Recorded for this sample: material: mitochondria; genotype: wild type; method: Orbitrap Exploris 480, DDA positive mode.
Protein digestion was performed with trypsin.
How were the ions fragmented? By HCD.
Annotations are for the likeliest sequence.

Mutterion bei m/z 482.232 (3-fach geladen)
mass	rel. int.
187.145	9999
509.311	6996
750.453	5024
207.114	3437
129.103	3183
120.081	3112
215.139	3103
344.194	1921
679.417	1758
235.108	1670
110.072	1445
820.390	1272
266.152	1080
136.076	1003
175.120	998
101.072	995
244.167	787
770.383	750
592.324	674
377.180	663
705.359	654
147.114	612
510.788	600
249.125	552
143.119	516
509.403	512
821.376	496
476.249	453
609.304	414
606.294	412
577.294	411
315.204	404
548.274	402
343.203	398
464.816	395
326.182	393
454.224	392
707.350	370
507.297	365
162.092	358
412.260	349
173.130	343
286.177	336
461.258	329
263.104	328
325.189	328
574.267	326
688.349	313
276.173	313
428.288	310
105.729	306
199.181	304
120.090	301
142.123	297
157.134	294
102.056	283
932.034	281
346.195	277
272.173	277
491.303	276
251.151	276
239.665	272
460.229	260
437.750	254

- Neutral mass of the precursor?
  Evaluating 3 × (m/z − 1.00728) gives 1443.674 Da.

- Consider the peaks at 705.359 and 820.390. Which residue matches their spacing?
  The peaks are 115.031 apart, matching aspartate (D) with residue mass 115.027.

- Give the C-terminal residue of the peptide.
  R (arginine).

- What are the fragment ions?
  y1 175.12, y3 377.18, y4 476.25, y5 577.29, y6 705.36, y7 820.39, y9++ 548.27, b2 235.11, a2 207.11, imm Q 101.07, imm F 120.08

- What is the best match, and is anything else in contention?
  SFDFKDQTVSDR (confidence 0.99)

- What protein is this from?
  Atypical kinase COQ8, mitochondrial (COQ8, P27697), residues 435 to 446.

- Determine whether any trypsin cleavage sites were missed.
  Cleavage was missed after K5, for a total of 1.

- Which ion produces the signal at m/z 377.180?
  The ion at m/z 377.180 is y3, corresponding to the last 3 residues (SDR), charge 1+.

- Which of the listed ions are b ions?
  b2.